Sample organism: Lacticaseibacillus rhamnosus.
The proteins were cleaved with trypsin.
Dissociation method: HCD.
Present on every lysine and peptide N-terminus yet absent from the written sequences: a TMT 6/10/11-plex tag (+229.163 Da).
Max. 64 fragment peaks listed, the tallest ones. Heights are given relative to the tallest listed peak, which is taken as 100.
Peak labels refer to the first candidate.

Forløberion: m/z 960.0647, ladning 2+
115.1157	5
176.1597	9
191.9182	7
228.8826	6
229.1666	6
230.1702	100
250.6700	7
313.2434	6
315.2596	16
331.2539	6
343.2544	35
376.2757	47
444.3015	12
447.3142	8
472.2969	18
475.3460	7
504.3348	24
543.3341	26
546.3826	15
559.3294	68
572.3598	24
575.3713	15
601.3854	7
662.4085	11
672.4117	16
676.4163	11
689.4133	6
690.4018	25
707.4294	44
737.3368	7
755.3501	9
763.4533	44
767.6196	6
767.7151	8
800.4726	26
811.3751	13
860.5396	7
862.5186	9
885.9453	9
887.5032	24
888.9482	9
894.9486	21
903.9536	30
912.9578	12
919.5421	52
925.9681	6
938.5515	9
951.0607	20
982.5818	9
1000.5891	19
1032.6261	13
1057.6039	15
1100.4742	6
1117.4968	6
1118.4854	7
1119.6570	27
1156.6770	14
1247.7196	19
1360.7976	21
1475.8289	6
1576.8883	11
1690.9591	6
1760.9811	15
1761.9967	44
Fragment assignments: 230.1702 (tag ion) | 559.3294 (b3) | 919.5421 (y8) | 376.2757 (y1) | 763.4533 (y6) | 343.2544 (b1) | 1119.6570 (y10) | 800.4726 (b5) | 887.5032 (b6) | 504.3348 (y3) | 1360.7976 (y12) | 951.0607 (prec-H2O++) | 1247.7196 (y11) | 1000.5891 (b7) | 315.2596 (a1) | 672.4117 (b4) | 1057.6039 (b8) | 575.3713 (y4) | 1156.6770 (b9) | 1032.6261 (y9) | 444.3015 (b2) | 1576.8883 (y14) | 676.4163 (y5) | 862.5186 (y7) | 982.5818 (b7-H2O) | 447.3142 (y2) | 1475.8289 (y13)
Sequences that fit: {"LTDIQSIGVSTAGAK": 0.99}
Formula: C78[13C]8H149N19[15N]2O27
Calculated mass: 1918.1141 Da
Mass error: +0.4 ppm
Bond coverage: 14 of 14
Observed mass: 1918.115 Da